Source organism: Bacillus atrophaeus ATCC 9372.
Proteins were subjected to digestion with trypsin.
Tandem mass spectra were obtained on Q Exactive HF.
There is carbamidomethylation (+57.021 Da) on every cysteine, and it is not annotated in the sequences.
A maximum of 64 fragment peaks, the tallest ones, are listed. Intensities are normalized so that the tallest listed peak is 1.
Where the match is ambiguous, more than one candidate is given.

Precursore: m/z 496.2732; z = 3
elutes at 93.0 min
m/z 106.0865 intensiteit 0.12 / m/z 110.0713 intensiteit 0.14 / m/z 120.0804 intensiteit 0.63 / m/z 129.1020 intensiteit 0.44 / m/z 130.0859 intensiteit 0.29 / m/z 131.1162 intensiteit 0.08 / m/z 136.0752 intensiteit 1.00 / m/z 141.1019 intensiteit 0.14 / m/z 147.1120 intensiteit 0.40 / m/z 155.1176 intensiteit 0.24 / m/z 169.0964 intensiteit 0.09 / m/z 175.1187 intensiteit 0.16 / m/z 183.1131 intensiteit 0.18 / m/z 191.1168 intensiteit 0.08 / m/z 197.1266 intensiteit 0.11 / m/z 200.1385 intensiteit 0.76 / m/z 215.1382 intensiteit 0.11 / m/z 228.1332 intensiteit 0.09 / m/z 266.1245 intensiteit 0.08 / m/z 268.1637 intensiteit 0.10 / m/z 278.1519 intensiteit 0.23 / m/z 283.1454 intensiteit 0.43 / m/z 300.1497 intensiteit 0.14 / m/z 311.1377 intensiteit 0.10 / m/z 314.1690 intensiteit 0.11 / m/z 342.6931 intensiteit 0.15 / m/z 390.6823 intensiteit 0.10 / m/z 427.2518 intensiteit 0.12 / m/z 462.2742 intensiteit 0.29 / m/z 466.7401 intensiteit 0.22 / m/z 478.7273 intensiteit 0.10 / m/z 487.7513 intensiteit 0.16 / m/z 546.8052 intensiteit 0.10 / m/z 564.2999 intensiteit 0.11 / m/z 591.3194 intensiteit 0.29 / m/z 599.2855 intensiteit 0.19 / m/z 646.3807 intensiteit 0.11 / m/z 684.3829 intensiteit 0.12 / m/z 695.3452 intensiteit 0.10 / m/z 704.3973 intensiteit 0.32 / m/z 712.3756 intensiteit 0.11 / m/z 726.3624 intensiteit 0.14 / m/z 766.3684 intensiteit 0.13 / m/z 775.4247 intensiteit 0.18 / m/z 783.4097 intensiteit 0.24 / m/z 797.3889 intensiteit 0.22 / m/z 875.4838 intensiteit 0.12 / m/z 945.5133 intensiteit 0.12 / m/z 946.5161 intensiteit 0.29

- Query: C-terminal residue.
  Lysine, i.e. K.

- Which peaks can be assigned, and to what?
  129.1020: y1-H2O
130.0859: y1-NH3
147.1120: y1
278.1519: y2
300.1497: b5++
311.1377: b3-NH3
314.1690: ALE internal
427.2518: IALE internal
462.2742: y4
591.3194: y5
599.2855: b5
695.3452: b6-NH3
704.3973: y6
712.3756: b6
775.4247: y7
783.4097: b7

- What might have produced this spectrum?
  NNVRDIALEALMK
Match probability: 0.99

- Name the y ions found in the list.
  y1, y2, y4, y5, y6 and y7.